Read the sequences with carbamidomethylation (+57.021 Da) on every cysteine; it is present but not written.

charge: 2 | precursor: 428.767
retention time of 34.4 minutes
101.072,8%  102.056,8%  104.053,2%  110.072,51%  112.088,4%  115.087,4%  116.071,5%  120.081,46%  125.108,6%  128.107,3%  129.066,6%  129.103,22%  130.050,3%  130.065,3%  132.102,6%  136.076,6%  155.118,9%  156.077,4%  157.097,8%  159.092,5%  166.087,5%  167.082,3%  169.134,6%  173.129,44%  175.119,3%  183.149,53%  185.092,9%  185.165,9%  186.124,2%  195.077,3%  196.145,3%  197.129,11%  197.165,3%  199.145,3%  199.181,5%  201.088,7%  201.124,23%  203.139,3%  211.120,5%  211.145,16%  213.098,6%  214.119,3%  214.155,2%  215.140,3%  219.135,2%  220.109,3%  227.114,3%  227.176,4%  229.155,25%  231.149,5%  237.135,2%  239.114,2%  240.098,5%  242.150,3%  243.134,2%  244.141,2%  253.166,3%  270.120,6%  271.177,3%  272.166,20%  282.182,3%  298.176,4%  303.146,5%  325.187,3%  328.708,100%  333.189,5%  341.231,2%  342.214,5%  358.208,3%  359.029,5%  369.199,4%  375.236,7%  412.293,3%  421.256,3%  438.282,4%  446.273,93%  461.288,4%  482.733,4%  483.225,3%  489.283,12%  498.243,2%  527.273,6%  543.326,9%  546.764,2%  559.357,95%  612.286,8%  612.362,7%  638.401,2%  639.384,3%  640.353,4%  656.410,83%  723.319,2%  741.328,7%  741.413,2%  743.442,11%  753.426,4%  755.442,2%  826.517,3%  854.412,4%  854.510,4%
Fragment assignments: 328.708 -> y6^2, 559.357 -> y5, 446.273 -> y4, 656.410 -> y6, 183.149 -> int PL-CO, 173.129 -> a2, 201.124 -> b2, 211.145 -> int PL, 743.442 -> y7, 185.092 -> int SP, 157.097 -> int SP-CO, 375.236 -> y3, 132.102 -> y1, 438.282 -> int PLAR, 298.176 -> b3, 112.088 -> imm R-NH3, 639.384 -> y6-NH3, 282.182 -> int PLA, 271.177 -> y5-H2O^2, 167.082 -> int SP-H2O, 358.208 -> y3-NH3, 341.231 -> int LAR, 244.141 -> int RS, 638.401 -> b6, 219.135 -> y2
Assignment: LSPLARSL
Certainty: near certain
Modified residues: none | Chemical formula: C38H69N11O11 | Monoisotopic mass: 855.5178 Da | Explained intensity: 55% | Termini: one end was not made by the enzyme | Order not shown by the fragments: none

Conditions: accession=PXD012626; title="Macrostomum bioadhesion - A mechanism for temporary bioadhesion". Organism of origin: Macrostomum lignano. The sample: strain: DV1; material: tail tissue; extract: deglycosylated. Protein digestion was performed with Lys-N. Spectra were recorded on Q Exactive using HCD fragmentation.